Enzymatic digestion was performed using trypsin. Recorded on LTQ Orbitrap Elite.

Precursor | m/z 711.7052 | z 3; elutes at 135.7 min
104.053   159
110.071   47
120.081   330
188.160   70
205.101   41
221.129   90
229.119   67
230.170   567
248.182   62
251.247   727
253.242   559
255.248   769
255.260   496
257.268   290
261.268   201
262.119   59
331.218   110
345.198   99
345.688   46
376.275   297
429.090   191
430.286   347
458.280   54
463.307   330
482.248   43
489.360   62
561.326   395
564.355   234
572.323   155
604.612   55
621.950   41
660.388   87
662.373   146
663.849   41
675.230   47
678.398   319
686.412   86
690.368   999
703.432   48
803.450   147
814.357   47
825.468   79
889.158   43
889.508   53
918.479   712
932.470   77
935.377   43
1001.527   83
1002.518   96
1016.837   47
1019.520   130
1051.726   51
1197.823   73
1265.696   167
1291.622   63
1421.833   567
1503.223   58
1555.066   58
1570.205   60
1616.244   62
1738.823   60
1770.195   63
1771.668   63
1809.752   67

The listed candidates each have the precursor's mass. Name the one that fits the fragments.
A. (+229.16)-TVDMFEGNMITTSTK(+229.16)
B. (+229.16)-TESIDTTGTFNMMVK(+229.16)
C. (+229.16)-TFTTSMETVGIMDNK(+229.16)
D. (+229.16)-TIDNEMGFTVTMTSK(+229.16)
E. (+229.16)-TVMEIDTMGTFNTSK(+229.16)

The answer is E, (+229.16)-TVMEIDTMGTFNTSK(+229.16). Looking at matched b and y ions, we get 4 for A, 3 for B, 2 for C, 5 for D and 12 for E.

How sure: secure
Ion assignments: 690.368 -> b4, 918.479 -> b6, 230.170 -> tag ion, 561.326 -> b3, 430.286 -> b2, 120.081 -> imm(F), 463.307 -> y2, 678.398 -> y4, 376.275 -> y1, 564.355 -> y3, 104.053 -> imm(M), 803.450 -> b5, 662.373 -> a4, 1019.520 -> b7, 331.218 -> b1, 660.388 -> y4-H2O, 825.468 -> y5, 229.119 -> int. ID, 262.119 -> int. FN